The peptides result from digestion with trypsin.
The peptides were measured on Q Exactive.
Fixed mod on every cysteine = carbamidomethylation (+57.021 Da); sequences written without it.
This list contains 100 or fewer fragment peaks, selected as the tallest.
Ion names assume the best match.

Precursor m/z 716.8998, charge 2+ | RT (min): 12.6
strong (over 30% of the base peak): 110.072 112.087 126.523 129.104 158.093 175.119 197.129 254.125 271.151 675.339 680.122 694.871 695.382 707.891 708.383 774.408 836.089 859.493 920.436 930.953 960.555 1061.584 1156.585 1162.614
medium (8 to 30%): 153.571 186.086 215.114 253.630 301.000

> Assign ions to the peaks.
175.119,y1
859.493,y8
960.555,y9
1061.584,y10
271.151,b2
675.339,b6
774.408,b7
158.093,y1-17
215.114,y2-17
254.125,b2-17
707.891,p-18(2+)
708.383,p-17(2+)
112.087,imm(R-17)

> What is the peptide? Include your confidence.
NRTTTTVVQLSGR
Certainty: 0.99

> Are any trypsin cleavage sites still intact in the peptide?
Uncut after R2; total 1.

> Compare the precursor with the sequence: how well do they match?
The m/z should be 716.8970 in theory, so the error is +3.9 ppm.

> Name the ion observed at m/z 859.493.
m/z 859.493, ion y8, the last 8 residues (TVVQLSGR), charge 1+.